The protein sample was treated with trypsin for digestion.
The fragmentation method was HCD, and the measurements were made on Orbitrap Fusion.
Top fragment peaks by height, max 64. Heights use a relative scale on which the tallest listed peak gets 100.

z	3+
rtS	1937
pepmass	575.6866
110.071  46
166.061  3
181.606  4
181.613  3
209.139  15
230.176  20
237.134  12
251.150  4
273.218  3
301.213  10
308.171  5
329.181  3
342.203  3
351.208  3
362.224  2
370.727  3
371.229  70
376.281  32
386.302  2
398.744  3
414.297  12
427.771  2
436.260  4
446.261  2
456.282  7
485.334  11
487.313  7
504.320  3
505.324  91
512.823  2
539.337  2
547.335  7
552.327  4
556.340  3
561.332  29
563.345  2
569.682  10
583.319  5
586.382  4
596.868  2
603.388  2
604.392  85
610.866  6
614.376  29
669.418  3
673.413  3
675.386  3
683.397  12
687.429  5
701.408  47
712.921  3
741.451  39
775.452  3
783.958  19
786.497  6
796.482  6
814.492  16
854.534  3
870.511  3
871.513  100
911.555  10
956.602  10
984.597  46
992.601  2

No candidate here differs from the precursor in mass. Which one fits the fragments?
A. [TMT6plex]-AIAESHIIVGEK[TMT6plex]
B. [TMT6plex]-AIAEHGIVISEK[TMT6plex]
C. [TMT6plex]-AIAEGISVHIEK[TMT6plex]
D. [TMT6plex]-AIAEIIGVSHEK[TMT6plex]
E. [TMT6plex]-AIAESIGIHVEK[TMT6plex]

E, which is [TMT6plex]-AIAESIGIHVEK[TMT6plex].

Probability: 99%
Fragment assignments:
m/z 110.071: imm(H)
m/z 209.139: int(HV-28)
m/z 237.134: int(HV)
m/z 251.150: int(IH)
m/z 301.213: b1
m/z 308.171: int(GIH)
m/z 362.224: y4-18^2
m/z 371.229: y4^2
m/z 376.281: y1
m/z 386.302: a2
m/z 414.297: b2
m/z 427.771: y5^2
m/z 456.282: y6^2
m/z 485.334: b3
m/z 487.313: y2-18
m/z 505.324: y2
m/z 512.823: y7^2
m/z 547.335: y8-18^2
m/z 552.327: b9-18^2
m/z 556.340: y8^2
m/z 561.332: b9^2
m/z 569.682: p-18^3
m/z 586.382: y3-18
m/z 604.392: y3
m/z 610.866: b10^2
m/z 614.376: b4
m/z 673.413: a5
m/z 675.386: b11^2
m/z 683.397: b5-18
m/z 701.408: b5
m/z 712.921: y11^2
m/z 741.451: y4
m/z 786.497: a6
m/z 796.482: b6-18
m/z 814.492: b6
m/z 854.534: y5
m/z 871.513: b7
m/z 911.555: y6
m/z 956.602: a8
m/z 984.597: b8